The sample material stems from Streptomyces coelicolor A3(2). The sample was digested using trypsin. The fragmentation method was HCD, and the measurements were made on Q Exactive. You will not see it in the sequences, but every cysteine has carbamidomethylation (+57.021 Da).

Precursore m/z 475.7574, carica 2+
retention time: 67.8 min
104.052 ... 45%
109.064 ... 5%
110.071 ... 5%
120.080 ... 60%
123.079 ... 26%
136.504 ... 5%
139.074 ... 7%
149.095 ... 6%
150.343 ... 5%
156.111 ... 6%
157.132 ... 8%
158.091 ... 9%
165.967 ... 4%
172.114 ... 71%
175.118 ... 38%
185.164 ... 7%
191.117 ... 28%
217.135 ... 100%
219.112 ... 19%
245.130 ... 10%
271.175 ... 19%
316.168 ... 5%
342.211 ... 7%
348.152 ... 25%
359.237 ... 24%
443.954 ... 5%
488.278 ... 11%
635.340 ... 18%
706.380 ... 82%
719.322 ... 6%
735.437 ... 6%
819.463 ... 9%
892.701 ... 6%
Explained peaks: 104.05 imm. M | 120.08 imm. F | 158.09 y1-NH3 | 175.12 y1 | 191.12 AF-CO internal | 217.14 a2 | 219.11 AF internal | 245.13 b2 | 271.18 y2-NH3 | 316.17 b3 | 342.21 y3-NH3 | 348.15 AFE internal | 359.24 y3 | 488.28 y4 | 635.34 y5 | 706.38 y6 | 819.46 y7
Leading candidate: MLAFEALR
Confidence: very high, 99%
Precursor mass error: -5.5 ppm
Matched intensity: 74%
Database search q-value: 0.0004
Protein: Conserved hypothetical Sun-family protein SCL6.29c (SCO1472, Q9L0Y7)
Species: Streptomyces coelicolor
Neutral mass: 949.500 Da
Residues whose order the peaks leave open: A6-L7